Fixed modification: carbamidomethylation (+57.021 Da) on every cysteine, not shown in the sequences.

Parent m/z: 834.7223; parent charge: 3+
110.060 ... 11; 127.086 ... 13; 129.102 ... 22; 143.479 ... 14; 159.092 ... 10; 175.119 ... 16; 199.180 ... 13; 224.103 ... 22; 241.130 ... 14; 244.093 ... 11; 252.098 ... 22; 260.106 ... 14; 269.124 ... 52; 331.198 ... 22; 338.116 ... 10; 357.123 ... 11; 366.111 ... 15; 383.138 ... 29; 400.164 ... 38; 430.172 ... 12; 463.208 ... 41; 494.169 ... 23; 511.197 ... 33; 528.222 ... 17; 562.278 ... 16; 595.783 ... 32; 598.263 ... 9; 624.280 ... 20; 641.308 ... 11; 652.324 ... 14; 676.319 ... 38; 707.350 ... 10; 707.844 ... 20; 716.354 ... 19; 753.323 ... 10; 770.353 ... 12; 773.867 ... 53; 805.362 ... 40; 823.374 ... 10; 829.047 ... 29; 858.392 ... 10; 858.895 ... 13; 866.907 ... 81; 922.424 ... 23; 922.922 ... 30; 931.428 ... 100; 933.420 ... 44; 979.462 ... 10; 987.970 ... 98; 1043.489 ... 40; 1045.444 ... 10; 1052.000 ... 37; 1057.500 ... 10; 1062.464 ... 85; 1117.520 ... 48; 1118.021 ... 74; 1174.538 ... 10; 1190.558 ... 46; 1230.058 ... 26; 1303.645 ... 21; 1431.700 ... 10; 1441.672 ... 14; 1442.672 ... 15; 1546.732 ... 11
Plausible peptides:
- (+26)-QNMQLEWDQLKEQENVCQR (65%)
Ions assigned:
m/z 127.086: a1
m/z 159.092: immonium W
m/z 175.119: y1
m/z 241.130: a2
m/z 244.093: internal-DQ
m/z 252.098: b2-NH3
m/z 260.106: internal-MQ
m/z 269.124: b2
m/z 383.138: b3-NH3
m/z 400.164: b3
m/z 430.172: internal-WDQ
m/z 463.208: y3
m/z 511.197: b4-NH3
m/z 528.222: b4
m/z 562.278: y4
m/z 595.783: y9++
m/z 624.280: b5-NH3
m/z 641.308: b5
m/z 652.324: y10++
m/z 676.319: y5
m/z 707.350: y11-H2O++
m/z 707.844: y11-NH3++
m/z 716.354: y11++
m/z 753.323: b6-NH3
m/z 770.353: b6
m/z 773.867: y12++
m/z 805.362: y6
m/z 829.047: p-NH3+++
m/z 858.392: y13-NH3++
m/z 858.895: y13-NH3++ iso1
m/z 866.907: y13++
m/z 922.424: y14-H2O++
m/z 922.922: y14-NH3++
m/z 931.428: y14++
m/z 933.420: y7
m/z 979.462: y15-NH3++
m/z 987.970: y15++
m/z 1043.489: y16-NH3++
m/z 1045.444: y8-NH3
m/z 1052.000: y16++
m/z 1062.464: y8
m/z 1117.520: y17++
m/z 1118.021: y17++ iso1
m/z 1174.538: y18++
m/z 1190.558: y9
m/z 1303.645: y10
m/z 1431.700: y11
m/z 1546.732: y12

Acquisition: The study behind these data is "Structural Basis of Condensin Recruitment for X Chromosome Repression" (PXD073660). Organism of origin: Caenorhabditis elegans. Experimental condition: treatment: BS3 cross-linking; dose: 0.5 mM BS3; extract: in-gel trypsin digest of cross-linked bands. Proteins were cut into peptides with trypsin. Recorded on Orbitrap Ascend.